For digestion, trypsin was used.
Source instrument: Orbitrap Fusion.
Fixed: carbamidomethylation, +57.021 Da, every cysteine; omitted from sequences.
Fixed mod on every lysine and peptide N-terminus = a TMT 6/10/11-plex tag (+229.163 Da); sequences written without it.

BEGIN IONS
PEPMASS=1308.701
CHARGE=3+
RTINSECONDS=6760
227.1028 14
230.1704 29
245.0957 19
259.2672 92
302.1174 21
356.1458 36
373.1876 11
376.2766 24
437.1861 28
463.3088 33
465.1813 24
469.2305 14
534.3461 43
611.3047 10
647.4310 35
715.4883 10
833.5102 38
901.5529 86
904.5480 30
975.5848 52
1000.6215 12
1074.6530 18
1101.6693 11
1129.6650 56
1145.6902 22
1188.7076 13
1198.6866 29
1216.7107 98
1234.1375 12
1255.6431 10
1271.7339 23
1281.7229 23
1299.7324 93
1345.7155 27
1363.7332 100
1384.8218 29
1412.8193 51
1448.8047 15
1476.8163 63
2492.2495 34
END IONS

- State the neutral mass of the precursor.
  With 1.00728 as the proton mass, (m/z − 1.00728) × 3 = 3923.081 Da.

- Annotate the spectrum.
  {"227.1028": "int EP", "230.1704": "cleaved tag", "245.0957": "int PM(+15.99)", "302.1174": "int PM(+15.99)G", "356.1458": "int EPE", "376.2766": "y1", "463.3088": "y2", "465.1813": "int PM(+15.99)GY", "469.2305": "int PEEI", "534.3461": "y3", "611.3047": "int PEEIAA", "647.4310": "y4", "715.4883": "b2", "833.5102": "y5", "901.5529": "b4", "904.5480": "y6", "975.5848": "y7", "1000.6215": "b5", "1074.6530": "y8", "1101.6693": "a6", "1129.6650": "b6", "1145.6902": "y9", "1198.6866": "b7-18", "1299.7324": "b8-64", "1345.7155": "b8-18", "1363.7332": "b8", "1412.8193": "b9-64", "1476.8163": "b9"}

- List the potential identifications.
  QKADVESM(+15.99)IPM(+15.99)GYIGEPEEIAAVAAWLASK
ID confidence: 0.99

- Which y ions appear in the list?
  y1, y2, y3, y4, y5, y6, y7, y8 and y9.

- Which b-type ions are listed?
  b2, b4, b5, b6, b8 and b9.

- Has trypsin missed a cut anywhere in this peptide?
  Uncut after K2; total 1.